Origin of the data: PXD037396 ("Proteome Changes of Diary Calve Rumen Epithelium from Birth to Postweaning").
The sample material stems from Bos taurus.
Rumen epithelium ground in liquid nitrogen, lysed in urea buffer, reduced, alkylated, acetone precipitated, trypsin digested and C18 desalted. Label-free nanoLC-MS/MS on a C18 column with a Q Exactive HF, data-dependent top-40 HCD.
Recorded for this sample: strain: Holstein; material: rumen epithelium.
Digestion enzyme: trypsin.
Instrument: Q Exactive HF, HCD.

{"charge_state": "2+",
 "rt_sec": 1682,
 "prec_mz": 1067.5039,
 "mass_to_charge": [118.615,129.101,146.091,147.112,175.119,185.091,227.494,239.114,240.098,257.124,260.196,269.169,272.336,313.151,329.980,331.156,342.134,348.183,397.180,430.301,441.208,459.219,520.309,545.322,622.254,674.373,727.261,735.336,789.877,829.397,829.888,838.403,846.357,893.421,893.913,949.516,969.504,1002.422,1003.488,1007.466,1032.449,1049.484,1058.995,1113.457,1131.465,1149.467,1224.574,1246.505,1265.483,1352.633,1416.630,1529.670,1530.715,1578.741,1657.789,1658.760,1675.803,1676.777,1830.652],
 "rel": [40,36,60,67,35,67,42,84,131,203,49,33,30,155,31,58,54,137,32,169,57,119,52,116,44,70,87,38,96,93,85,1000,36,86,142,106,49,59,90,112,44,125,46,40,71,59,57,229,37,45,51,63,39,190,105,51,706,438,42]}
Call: TTQQPPEQC[+57.0215]DFKEN[+0.9840]GLLK (99%)
Elemental formula: C91H144N24O33S | Precursor mass error: -5.4 ppm | Backbone bonds with an ion: 10 of 17 | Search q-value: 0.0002 | Taxon: Bos taurus | Neutral mass: 2132.993 Da
What each peak is: 129.101 is y1-H2O, 147.112 is y1, 185.091 is b2-H2O, 257.124 is int QQ, 260.196 is y2, 313.151 is b3-H2O, 331.156 is b3, 430.301 is y4, 441.208 is b4-H2O, 459.219 is b4, 545.322 is y5, 674.373 is y6, 789.877 is y13 2+, 829.397 is y14-H2O 2+, 829.888 is y14-NH3 2+, 838.403 is y14 2+, 893.421 is y15-H2O 2+, 893.913 is y15-NH3 2+, 1058.995 is precursor-NH3 2+, 1224.574 is y10, 1352.633 is y11, 1578.741 is y13, 1657.789 is y14-H2O, 1658.760 is y14-NH3, 1675.803 is y14